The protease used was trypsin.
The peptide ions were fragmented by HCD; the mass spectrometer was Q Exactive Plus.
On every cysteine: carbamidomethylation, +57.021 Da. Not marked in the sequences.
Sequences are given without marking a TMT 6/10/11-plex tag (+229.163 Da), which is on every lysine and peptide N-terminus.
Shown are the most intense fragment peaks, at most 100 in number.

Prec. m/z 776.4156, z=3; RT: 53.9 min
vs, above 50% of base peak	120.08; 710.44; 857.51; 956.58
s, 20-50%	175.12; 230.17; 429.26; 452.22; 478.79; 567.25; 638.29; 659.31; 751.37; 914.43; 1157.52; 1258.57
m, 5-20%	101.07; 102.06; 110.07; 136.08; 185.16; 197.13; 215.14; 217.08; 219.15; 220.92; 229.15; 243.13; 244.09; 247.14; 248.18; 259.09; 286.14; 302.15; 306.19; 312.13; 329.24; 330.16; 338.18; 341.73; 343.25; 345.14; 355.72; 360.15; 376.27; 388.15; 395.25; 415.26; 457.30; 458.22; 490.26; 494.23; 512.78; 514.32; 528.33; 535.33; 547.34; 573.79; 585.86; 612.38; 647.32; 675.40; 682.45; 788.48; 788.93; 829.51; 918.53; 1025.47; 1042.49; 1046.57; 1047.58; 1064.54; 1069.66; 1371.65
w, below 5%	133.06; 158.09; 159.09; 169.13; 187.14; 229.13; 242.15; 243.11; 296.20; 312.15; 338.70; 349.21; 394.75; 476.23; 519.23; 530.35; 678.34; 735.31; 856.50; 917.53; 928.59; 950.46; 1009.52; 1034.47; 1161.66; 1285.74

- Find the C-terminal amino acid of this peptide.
  Residue: arginine (R).

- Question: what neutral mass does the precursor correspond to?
  Neutral mass = 3 × (m/z − 1.00728) = 2326.225 Da.

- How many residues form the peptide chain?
  18 amino acid residues.

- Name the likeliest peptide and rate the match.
  - VQGPVFVLTDQYLADNYR, firm

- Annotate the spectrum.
  101.07 [imm Q], 120.08 [imm F], 136.08 [imm Y], 158.09 [y1-NH3], 169.13 [internal PV-CO], 175.12 [y1], 187.14 [internal LT-CO], 197.13 [internal PV], 215.14 [internal LT], 217.08 [internal TD], 219.15 [internal VF-CO], 230.17 [cleaved tag], 244.09 [internal DQ], 247.14 [internal VF], 312.15 [internal LTD-H2O], 329.24 [b1], 330.16 [internal LTD], 338.18 [y2], 345.14 [internal TDQ], 452.22 [y3], 457.30 [b2], 458.22 [internal LTDQ], 514.32 [b3], 567.25 [y4], 638.29 [y5], 682.45 [a5], 710.44 [b5], 751.37 [y6], 829.51 [a6], 857.51 [b6], 914.43 [y7], 928.59 [a7], 956.58 [b7], 1025.47 [y8-NH3], 1042.49 [y8], 1069.66 [b8], 1157.52 [y9], 1258.57 [y10], 1285.74 [b10], 1371.65 [y11]
Probably co-isolated: FIDAGFEHFWLTDSCPR (3+, m/z 776.38): 519.23 [y4], 735.31 [y6], 1009.52 [b7], 1034.47 [y8]